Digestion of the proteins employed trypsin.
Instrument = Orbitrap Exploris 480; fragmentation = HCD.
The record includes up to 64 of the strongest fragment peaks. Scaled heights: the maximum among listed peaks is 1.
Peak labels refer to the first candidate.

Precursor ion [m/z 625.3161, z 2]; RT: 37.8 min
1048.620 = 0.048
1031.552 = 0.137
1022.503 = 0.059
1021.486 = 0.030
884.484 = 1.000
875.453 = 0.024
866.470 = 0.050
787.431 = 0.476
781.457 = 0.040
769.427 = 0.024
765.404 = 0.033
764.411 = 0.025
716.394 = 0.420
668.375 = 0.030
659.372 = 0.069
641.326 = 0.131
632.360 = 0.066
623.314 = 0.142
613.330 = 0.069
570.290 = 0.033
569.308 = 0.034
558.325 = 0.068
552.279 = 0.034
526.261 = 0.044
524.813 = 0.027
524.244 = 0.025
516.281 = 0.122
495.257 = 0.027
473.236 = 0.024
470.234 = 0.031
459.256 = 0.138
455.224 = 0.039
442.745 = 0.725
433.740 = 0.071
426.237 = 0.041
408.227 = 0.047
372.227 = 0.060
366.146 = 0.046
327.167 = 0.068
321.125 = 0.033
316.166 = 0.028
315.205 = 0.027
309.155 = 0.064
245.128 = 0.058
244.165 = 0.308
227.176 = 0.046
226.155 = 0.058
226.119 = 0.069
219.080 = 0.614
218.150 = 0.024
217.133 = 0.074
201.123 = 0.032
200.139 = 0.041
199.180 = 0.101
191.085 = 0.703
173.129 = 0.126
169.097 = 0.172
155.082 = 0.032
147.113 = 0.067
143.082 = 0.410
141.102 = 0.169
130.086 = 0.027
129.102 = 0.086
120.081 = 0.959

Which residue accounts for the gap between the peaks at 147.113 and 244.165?
The observed gap, 97.052, agrees with the residue mass of proline (P), 97.053.

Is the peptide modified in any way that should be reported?
Modifications to report: none.

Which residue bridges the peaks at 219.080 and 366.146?
A difference of 147.066 is observed; it matches phenylalanine (F), residue mass 147.068.

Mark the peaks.
mz,ion
147.11,y1
244.17,y2
315.21,y3
372.23,y4
459.26,y5
558.33,y6
659.37,y7
716.39,y8
787.43,y9
884.48,y10
442.75,y10 2+
1031.55,y11
516.28,y11 2+
219.08,b2
366.15,b3
129.10,y1-H2O
130.09,y1-NH3
226.16,y2-H2O
769.43,y9-H2O
866.47,y10-H2O
433.74,y10-H2O 2+
191.09,a2
141.10,internal PA-CO
169.10,internal PA
173.13,internal TV-CO
201.12,internal TV
217.13,internal FP-CO
226.12,internal PAG
245.13,internal FP
316.17,internal FPA
327.17,internal PAGT
426.24,internal PAGTV
120.08,immonium F

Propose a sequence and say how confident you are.
SMFPAGTVSGAPK
Confidence: very high, 99%

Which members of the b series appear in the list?
b2 and b3.